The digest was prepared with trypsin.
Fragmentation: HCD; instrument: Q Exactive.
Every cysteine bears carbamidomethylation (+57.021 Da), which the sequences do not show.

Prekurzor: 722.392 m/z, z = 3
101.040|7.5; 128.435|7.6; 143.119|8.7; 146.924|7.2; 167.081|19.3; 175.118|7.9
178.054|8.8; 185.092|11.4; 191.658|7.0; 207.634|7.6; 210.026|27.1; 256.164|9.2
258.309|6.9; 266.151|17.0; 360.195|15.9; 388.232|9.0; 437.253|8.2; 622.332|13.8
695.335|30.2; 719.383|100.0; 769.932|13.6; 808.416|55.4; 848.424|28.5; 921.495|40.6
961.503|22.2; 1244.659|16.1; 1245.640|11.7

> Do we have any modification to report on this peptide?
None.

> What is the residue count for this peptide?
Length: 20 residues.

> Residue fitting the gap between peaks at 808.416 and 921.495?
Taking the difference yields 113.079, in agreement with leucine or isoleucine (L/I), residue mass 113.084.

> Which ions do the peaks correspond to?
y1 (175.12); y4 (388.23); y6 (622.33); y7 (719.38); y7²⁺ (360.20); y8 (848.42); y9 (961.50); y12 (1244.66); b4 (437.25); b6 (695.34); b7 (808.42); b8 (921.50); internal-PS-H2O (167.08); internal-PS (185.09)

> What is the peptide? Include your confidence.
TVHVEEIIPSVIEPSFGVGR (99%)

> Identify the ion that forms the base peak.
That peak, m/z 719.383, is y7: the last 7 residues (PSFGVGR), charge 1+.

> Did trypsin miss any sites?
None.